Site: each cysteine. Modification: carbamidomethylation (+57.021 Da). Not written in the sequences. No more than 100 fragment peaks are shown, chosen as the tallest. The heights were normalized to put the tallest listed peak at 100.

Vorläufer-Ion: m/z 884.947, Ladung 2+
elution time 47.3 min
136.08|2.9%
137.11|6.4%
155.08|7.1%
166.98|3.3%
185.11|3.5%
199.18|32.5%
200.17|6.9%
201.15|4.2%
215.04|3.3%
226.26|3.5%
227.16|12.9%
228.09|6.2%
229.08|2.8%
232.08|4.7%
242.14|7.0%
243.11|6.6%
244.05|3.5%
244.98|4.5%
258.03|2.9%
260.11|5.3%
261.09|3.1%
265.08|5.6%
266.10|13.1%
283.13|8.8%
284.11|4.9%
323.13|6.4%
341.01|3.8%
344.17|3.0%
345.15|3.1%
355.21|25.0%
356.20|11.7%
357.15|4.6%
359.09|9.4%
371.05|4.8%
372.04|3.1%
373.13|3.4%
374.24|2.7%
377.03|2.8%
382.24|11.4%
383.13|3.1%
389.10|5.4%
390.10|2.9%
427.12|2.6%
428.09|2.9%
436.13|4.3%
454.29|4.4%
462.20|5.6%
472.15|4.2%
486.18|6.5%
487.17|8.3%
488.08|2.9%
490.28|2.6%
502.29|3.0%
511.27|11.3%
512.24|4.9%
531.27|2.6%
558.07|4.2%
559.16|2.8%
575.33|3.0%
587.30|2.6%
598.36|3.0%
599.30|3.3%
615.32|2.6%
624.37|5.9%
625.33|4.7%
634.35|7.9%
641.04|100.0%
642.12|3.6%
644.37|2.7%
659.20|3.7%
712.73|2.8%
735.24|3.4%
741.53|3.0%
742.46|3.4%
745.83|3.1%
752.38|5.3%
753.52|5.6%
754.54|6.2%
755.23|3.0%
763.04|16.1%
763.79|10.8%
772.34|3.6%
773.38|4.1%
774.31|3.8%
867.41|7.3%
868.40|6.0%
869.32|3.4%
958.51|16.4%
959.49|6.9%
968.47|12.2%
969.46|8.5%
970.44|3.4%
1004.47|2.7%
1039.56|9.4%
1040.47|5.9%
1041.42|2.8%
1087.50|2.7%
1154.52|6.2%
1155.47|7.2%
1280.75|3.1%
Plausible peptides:
#1 LIQMEDATDQIEVQK[+8.0142] [99%]
Mods: a heavy SILAC label on K15
Calculated monoisotopic mass: 1767.8804 Da
Protein's organism: Saccharomyces cerevisiae
Order taken from the database: none
Peaks accounted for: 137.11 = y1-H2O | 155.08 = y1 | 199.18 = a2 | 227.16 = b2 | 266.10 = y2-NH3 | 283.13 = y2 | 355.21 = b3 | 382.24 = y3 | 383.13 = y3 13C | 486.18 = b4 | 511.27 = y4 | 512.24 = y4 13C | 587.30 = a5 | 598.36 = b5-NH3 | 615.32 = b5 | 624.37 = y5 | 752.38 = y6 | 763.04 = y13-H2O++ | 773.38 = a7 | 867.41 = y7 | 968.47 = y8 | 969.46 = y8 13C | 1039.56 = y9 | 1040.47 = y9 13C | 1154.52 = y10

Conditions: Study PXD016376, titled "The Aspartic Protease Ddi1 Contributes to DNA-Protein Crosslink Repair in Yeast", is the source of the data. Taxonomy: Saccharomyces cerevisiae. The study asks whether the conserved aspartic protease Ddi1 helps repair DNA-protein crosslinks in budding yeast. Chromatin from yeast lacking WSS1 and DDI1, complemented with either wild-type DDI1 or the protease-dead ddi1-D220A and treated with hydroxyurea, was compared by SILAC proteomics. Conditions of this sample: material: chromatin fraction. The protein sample was treated with trypsin for digestion. MS/MS on Orbitrap Fusion, fragmentation by HCD. The fragment scans are low resolution (about ±0.5 m/z).